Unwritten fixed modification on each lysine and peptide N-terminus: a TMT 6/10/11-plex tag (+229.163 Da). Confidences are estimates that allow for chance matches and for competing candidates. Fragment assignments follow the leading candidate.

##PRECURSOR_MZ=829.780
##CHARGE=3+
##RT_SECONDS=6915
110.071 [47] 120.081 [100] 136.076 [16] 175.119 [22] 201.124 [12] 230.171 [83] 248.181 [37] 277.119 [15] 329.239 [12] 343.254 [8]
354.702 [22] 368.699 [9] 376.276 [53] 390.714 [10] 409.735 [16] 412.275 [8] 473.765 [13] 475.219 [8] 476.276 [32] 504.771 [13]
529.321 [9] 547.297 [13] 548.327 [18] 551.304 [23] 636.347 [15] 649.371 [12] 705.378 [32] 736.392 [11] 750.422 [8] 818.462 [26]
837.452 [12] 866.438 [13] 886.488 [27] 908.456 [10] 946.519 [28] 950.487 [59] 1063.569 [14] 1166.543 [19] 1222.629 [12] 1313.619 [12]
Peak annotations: [(376.276, "y1 +K"), (548.327, "y3 +GD"), (649.371, "y4 +T"), (750.422, "y5 +T"), (837.452, "y6 +S"), (551.304, "b3 +ASY"), (705.378, "b5 +PG"), (818.462, "b6 +L"), (946.519, "b7 +Q"), (1222.629, "b9 +FE"), (950.487, "y7-18"), (277.119, "internal FE"), (120.081, "Imm-F"), (136.076, "Imm-Y"), (230.171, "whole tag")]
Likeliest peptide: ASYPGLQFEIIAMSTTGDK
Confidence: 0.99
Modifications: only the fixed ones
Theoretical neutral mass: 2486.3133 Da
Intensity explained: 55%
Protein's organism: Homo sapiens
Neutral mass: 2486.318 Da

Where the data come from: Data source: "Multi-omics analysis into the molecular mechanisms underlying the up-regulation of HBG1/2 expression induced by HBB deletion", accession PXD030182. Sample from Homo sapiens. Experimental condition: strain: HUDEP2; material: cells; mixed conditions: wild type and HBB knockout. Digest: trypsin. The mass spectrometer used was LTQ Orbitrap, with HCD as the fragmentation method.